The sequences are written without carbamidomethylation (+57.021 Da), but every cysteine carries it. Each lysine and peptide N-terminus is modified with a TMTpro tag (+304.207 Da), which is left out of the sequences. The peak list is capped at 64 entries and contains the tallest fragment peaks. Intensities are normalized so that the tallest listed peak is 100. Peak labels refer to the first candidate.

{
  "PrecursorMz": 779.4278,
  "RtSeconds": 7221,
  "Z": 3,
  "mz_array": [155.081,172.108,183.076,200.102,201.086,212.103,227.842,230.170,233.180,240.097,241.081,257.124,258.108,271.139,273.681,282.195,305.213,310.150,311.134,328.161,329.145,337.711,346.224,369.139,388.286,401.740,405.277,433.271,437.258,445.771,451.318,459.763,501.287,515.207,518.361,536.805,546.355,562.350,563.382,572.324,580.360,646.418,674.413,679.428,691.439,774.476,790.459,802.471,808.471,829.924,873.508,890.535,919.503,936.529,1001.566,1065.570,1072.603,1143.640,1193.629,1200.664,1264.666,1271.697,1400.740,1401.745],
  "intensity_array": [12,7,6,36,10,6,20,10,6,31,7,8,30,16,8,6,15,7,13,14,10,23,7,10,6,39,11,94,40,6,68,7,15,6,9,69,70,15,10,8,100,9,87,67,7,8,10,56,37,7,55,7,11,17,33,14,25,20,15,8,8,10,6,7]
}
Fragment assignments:
y2 580.360
b1 433.271
b3 674.413
b2 546.355
y1 451.318
y3 679.428
b4 802.471
b5 873.508
y4 808.471
internal QA 200.102
b6 1001.566
internal EQ-H2O 240.097
internal EQ 258.108
b7 1072.603
b8 1143.640
y5 936.529
internal AQA 271.139
y8 1193.629
y2-H2O 562.350
intact tag 305.213
internal QQA 328.161
y6 1065.570
internal AEQ-H2O 311.134
a1 405.277
y5-NH3 919.503
b10 1271.697
internal AE 201.086
internal AEQ 329.145
y4-H2O 790.459
a3 646.418
a2 518.361
b9 1200.664
y9 1264.666
a4 774.476
internal QQ 257.124
y5-H2O++ 459.763
internal QA-CO 172.108
b11 isotope 1401.745
b11 1400.740
internal AE-H2O 183.076
Suggested sequence: QLQQAQAAGAEQEVEK [99%]
Elemental formula: C87[13C]14H168N24[15N]4O34
Calculated mass: 2335.2629 Da
Error: -0.6 ppm
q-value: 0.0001
Order taken from the database: none

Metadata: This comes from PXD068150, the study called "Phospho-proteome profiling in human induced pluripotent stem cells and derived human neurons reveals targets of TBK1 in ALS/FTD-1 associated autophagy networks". Organism(s): Homo sapiens. Conditions of this sample: method: TMTpro 18-plex, Orbitrap HCD MS2. Proteins were cut into peptides with trypsin. Frag. method: HCD.